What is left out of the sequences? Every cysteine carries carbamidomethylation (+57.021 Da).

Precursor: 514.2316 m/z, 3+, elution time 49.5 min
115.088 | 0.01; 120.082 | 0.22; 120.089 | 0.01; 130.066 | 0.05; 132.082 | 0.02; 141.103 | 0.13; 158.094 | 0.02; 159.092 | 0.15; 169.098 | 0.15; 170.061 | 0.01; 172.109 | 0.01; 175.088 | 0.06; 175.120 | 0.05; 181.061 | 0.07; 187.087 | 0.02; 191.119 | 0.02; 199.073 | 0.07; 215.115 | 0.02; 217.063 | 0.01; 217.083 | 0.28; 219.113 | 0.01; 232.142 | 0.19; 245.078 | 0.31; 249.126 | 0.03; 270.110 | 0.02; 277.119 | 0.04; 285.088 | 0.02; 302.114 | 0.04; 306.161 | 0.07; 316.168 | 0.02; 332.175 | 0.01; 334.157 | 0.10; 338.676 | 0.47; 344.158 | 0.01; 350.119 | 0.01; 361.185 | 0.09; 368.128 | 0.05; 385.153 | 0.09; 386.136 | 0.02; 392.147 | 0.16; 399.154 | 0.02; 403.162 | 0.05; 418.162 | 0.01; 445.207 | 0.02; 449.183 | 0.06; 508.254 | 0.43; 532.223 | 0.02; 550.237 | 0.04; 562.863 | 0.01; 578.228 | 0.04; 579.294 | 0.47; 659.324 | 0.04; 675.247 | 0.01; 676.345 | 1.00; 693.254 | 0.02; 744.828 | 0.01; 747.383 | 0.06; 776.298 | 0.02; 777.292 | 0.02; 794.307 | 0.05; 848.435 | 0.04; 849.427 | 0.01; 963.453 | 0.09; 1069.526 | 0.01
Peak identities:
y1	175.120
y2	232.142
y3	361.185
y4	508.254
y5	579.294
y6	676.345
y6^2	338.676
y7	747.383
y8	848.435
y9	963.453
b2	245.078
b3	392.147
b4	578.228
b5	693.254
b6	794.307
y1-NH3	158.094
y2-NH3	215.115
y3-NH3	344.158
y6-NH3	659.324
b5-H2O	675.247
b6-H2O	776.298
a2	217.083
AP-CO internal	141.103
AP internal	169.098
AF-CO internal	191.119
AF internal	219.113
EF-CO internal	249.126
EF internal	277.119
WD internal	302.114
FW-CO internal	306.161
PAF internal	316.168
FW internal	334.157
WDT-H2O internal	385.153
WDT internal	403.162
PAFE internal	445.207
FWD internal	449.183
immonium F	120.082
immonium W	159.092
Peptide matches:
1. DEFWDTAPAFEGR (confidence 99%)
Chemical formula: C70H93N17O23
Precursor error: +6.4 ppm
Matched intensity: 89%
Bonds covered: 11 of 12
Measured neutral mass: 1539.673 Da

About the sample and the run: Material from Homo sapiens was analysed. The digest was prepared with trypsin. The spectra were recorded with HCD fragmentation.